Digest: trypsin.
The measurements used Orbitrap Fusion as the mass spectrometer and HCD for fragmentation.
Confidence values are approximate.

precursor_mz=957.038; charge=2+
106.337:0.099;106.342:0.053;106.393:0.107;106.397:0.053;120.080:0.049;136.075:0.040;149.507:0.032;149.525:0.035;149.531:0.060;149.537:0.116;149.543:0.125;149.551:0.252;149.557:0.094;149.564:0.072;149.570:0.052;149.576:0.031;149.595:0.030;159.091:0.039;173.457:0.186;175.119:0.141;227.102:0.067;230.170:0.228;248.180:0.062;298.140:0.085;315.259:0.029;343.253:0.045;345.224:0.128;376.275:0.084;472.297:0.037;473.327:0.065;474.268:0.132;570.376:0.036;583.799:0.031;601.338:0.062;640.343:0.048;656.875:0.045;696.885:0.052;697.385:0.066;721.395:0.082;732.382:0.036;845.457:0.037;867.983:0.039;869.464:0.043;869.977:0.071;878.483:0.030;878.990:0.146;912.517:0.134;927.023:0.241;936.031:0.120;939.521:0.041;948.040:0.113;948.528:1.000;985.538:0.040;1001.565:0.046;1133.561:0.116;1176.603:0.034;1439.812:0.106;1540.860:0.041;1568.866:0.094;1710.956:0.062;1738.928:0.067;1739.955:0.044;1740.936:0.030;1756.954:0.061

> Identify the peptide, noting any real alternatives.
[TMT6plex]-LEEMLRPLVEEGLR
Posterior probability: 0.99

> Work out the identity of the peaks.
175.119 → y1+
230.170 → tag ion
315.259 → a1+
343.253 → b1+
345.224 → y3+
472.297 → b2+
474.268 → y4+
601.338 → b3+
656.875 → y11++
721.395 → y12++
732.382 → b4+
845.457 → b5+
869.977 → b13++
912.517 → y8+
948.040 → p-H2O++
948.528 → p-NH3++
1001.565 → b6+
1439.812 → b10+
1540.860 → a11+
1568.866 → b11+

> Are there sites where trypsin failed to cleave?
It has none.

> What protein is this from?
Delta-aminolevulinic acid dehydratase (ALAD, P13716), residues 61 to 74.